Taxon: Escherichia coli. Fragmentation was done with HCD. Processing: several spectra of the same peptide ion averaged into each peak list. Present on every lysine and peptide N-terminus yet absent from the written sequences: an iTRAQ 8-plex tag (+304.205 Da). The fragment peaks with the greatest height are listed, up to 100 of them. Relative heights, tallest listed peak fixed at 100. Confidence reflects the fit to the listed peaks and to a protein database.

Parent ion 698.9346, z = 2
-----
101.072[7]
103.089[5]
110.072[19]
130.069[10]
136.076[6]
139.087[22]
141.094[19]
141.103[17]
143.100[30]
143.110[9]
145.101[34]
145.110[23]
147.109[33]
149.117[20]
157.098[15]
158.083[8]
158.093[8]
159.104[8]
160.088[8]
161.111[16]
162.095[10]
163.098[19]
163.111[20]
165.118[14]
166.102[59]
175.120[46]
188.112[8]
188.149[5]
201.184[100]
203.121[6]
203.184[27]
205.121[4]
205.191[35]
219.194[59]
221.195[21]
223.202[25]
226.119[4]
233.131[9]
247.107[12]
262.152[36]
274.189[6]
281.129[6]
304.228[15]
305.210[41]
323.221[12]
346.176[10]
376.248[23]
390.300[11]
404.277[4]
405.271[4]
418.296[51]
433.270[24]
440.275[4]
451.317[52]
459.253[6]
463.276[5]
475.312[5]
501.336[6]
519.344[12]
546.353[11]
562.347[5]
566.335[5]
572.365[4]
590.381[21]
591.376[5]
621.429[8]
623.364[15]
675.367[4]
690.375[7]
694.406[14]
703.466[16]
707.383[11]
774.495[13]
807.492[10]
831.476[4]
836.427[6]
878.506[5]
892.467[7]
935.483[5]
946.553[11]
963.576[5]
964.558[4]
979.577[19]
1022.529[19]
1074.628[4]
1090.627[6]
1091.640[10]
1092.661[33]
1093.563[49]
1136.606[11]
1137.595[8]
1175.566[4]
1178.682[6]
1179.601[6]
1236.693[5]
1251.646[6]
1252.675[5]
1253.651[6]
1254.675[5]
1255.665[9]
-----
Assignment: ITALAGDK
Confidence in the match: 99%
Elemental formula: C48[13C]14H109N15[15N]2O18
Calculated monoisotopic mass: 1395.8547 Da
Bond coverage: 7 of 7
Protein match: L-serine dehydratase 2 (sdaB, P30744)
Residues the ladder does not order: none
Labelled peaks: 305.210 (intact tag); 390.300 (a1); 418.296 (b1); 451.317 (y1); 501.336 (b2-H2O); 519.344 (b2); 566.335 (y2); 572.365 (b3-H2O); 590.381 (b3); 591.376 (b3 13C); 623.364 (y3); 694.406 (y4); 703.466 (b4); 774.495 (b5); 807.492 (y5); 878.506 (y6); 946.553 (b7); 979.577 (y7)